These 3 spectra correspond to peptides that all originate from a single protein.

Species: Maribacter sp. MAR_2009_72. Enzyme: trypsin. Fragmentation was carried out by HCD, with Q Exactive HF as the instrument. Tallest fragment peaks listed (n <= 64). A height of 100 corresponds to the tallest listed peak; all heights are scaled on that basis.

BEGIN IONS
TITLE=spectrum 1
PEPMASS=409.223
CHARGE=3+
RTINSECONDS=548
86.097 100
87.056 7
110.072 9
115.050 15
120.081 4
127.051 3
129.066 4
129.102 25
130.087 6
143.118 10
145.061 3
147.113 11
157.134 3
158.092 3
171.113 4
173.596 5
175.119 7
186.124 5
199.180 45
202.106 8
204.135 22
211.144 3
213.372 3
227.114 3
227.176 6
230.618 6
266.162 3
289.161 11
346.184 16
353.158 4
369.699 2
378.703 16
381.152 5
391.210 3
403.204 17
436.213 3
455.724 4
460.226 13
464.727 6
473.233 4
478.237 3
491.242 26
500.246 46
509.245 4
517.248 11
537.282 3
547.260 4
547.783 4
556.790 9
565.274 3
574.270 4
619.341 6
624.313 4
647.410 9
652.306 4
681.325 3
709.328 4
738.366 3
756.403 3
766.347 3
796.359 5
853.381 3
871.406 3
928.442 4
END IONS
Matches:
- IIAGDHKGTEGK | 99%
Explained peaks:
L/I immonium: 86.097
H immonium: 110.072
int(AG): 129.066
y1-H2O: 129.102
y1-NH3: 130.087
y1: 147.113
y2-H2O: 186.124
a2: 199.180
y2: 204.135
b2: 227.176
int(HK): 266.162
y7-H2O++: 369.699
y7++: 378.703
int(AGDH): 381.152
y8++: 436.213
y9-H2O++: 455.724
y9++: 464.727
y5-H2O: 473.233
y5: 491.242
y10++: 500.246
y11-H2O++: 547.783
y11++: 556.790
y6: 619.341
y7: 756.403
y9: 928.442

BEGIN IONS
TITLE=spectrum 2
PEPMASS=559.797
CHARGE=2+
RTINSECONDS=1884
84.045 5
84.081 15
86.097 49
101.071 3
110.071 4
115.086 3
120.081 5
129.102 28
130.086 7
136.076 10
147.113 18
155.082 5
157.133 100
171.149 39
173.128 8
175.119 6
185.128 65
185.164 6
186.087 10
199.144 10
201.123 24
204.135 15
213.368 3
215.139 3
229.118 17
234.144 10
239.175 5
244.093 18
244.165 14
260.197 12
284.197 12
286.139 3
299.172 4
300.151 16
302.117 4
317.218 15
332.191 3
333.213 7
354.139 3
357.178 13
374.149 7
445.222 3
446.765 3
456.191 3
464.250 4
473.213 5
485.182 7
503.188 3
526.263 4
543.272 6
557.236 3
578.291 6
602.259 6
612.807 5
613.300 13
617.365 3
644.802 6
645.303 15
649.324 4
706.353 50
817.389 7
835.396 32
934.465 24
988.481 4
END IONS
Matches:
- AIVEGANMVSK | 99%
Explained peaks:
E-H2O immonium: 84.045
K-NH3 immonium: 84.081
L/I immonium: 86.097
y1-H2O: 129.102
y1-NH3: 130.086
y1: 147.113
a2: 157.133
b2: 185.128
int(AN): 186.087
int(VE-CO): 201.123
int(VE): 229.118
y2: 234.144
b3: 284.197
int(VEG): 286.139
y3: 333.213
int(VEGA): 357.178
int(GANM): 374.149
y4: 464.250
y5: 578.291
y7: 706.353
y8-H2O: 817.389
y8: 835.396
y9: 934.465

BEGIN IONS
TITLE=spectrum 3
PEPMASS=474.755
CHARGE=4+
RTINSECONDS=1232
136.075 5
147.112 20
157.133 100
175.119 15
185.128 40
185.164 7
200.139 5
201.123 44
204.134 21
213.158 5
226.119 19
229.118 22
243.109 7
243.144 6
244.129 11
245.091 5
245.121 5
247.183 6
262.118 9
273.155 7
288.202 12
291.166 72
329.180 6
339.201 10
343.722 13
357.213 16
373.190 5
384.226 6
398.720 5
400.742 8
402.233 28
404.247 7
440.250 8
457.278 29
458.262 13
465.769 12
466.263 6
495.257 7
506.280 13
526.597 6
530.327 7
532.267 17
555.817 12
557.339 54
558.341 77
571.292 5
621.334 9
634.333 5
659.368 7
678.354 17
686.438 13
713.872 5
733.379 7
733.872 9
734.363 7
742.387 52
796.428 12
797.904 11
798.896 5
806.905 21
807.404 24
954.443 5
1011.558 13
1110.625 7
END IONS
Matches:
- AIVEGANMVSKHEKPSAK | 99%
Explained peaks:
y1: 147.112
a2: 157.133
b2: 185.128
int(IV-CO): 185.164
y2-H2O: 200.139
y2-NH3: 201.123
int(IV): 213.158
int(VE): 229.118
int(GAN): 243.109
y4-H2O: 384.226
y7++: 398.720
y4: 402.233
y14+++: 495.257
y9++: 506.280
y5: 530.327
y10++: 555.817
y16+++: 571.292
y11++: 621.334
y6: 659.368
y12++: 678.354
y13++: 713.872
y14-H2O++: 733.379
y14-NH3++: 733.872
y14++: 742.387
y7: 796.428
y15-H2O++: 797.904
y15++: 806.905
y15++ isotope: 807.404
y9: 1011.558
y10: 1110.625

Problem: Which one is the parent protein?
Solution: Large ribosomal subunit protein uL24 (rplX, A0A1H4NA00, Maribacter dokdonensis).

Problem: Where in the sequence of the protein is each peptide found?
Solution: IIAGDHKGTEGK (14-25), AIVEGANMVSK (36-46), AIVEGANMVSKHEKPSAK (36-53).

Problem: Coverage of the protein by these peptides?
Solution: 30 of 104 residues; coverage 29%.